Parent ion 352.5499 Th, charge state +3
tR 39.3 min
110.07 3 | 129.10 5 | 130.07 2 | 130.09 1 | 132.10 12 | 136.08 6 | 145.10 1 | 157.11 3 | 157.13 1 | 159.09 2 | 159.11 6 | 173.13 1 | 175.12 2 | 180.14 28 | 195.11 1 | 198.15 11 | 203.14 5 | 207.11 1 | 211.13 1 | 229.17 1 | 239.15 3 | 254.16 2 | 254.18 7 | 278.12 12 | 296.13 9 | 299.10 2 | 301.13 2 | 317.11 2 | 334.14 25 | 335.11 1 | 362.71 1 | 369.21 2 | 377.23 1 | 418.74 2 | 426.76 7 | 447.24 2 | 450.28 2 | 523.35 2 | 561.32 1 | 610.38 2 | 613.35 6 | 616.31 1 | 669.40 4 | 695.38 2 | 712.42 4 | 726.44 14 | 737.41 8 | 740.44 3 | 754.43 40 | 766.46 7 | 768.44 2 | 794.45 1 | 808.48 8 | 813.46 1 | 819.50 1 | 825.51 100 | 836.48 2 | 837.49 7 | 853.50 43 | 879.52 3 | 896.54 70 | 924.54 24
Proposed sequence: RPLRSSGVAL
P(correct): 99%
Mods: none; Error: +3.0 ppm; Matched intensity: 61%; Protein's organism: Homo sapiens; Order not fixed by the main ion series: R1-P2, L3-R4, S6-G7
Ion assignments:
- y1, 132.10
- y2, 203.14
- b2, 254.16
- b4, 523.35
- b5, 610.38
- b7, 754.43
- b8, 853.50
- b9, 924.54
- b3-18^2, 175.12
- b7-17, 737.41
- b7-17^2, 369.21
- b8-17, 836.48
- b8-17^2, 418.74
- a7, 726.44
- a8, 825.51
- a9, 896.54

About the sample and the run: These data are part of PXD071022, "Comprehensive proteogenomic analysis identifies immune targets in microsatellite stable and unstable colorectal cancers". Species of origin: Homo sapiens. Recorded for this sample: material: primary tumor tissue (colon); clinical group: colorectal adenocarcinoma; extract: HLA class I peptides (W6/32 immunoprecipitation). The workflow contained no protease digestion step. Instrument of acquisition: Orbitrap Ascend.